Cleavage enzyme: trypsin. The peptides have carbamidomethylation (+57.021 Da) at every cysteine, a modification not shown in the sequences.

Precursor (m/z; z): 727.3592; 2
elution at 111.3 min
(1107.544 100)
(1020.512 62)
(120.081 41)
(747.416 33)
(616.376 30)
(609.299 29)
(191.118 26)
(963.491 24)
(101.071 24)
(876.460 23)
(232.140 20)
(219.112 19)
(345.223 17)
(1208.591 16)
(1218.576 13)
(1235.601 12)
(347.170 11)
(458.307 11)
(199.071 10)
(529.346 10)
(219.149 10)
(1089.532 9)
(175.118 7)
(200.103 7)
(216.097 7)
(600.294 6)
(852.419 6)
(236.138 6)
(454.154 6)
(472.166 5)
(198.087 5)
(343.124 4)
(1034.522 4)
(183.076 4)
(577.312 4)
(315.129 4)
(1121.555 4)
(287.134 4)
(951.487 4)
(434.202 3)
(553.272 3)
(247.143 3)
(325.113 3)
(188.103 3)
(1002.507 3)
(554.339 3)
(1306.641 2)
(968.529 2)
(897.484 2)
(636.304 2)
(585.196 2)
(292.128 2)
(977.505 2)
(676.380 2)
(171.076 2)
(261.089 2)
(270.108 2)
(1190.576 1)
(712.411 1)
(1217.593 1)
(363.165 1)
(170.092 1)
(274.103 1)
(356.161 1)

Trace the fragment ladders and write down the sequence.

Neutral mass 1452.704 Da (precursor m/z 727.3592, 2+).

The y series goes from the C-terminus, and its starting value is water plus a proton (19.018):
y1 175.118: +156.100 = R
y2 232.140: +57.022 = G
y3 345.223: +113.083 = L/I
y4 458.307: +113.084 = L/I
y5 529.346: +71.039 = A
y6 616.376: +87.030 = S
y7 747.416: +131.040 = M
y8 876.460: +129.044 = E
y9 963.491: +87.031 = S
y10 1020.512: +57.021 = G
y11 1107.544: +87.032 = S
y12 1235.601: +128.057 = Q
y13 1306.641: +71.040 = A
Difference between MH+ and the last y ion: 147.07 = F

The b series is read from the N-terminus and starts from a proton (1.007):
b2 219.112: +218.105 = a gap that may be A + F (this step gives no order)
b3 347.170: +128.058 = Q
b4 434.202: +87.032 = S

The matched peptide is FAQSGSEMSALLGR, calculated mass 1452.703 Da. These steps cannot tell L from I.

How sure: confident
Assigned peaks: 175.118 = y1, 232.140 = y2, 345.223 = y3, 458.307 = y4, 529.346 = y5, 616.376 = y6, 747.416 = y7, 876.460 = y8, 963.491 = y9, 1020.512 = y10, 1107.544 = y11, 1235.601 = y12, 1306.641 = y13, 219.112 = b2, 347.170 = b3, 434.202 = b4, 1002.507 = y10-H2O, 1089.532 = y11-H2O, 1217.593 = y12-H2O, 1218.576 = y12-NH3, 609.299 = y12-H2O^2, 191.118 = a2, 188.103 = internal QS-CO, 198.087 = internal QS-H2O, 200.103 = internal AQ, 216.097 = internal QS, 261.089 = internal EM, 274.103 = internal GSE, 287.134 = internal AQS, 101.071 = imm Q, 120.081 = imm F
Likely co-fragmented peptide: ENITKPVVAFIAGQSAPPGKR (3+), giving 554.339 = y5, 712.411 = y7, 897.484 = y9, 968.529 = y10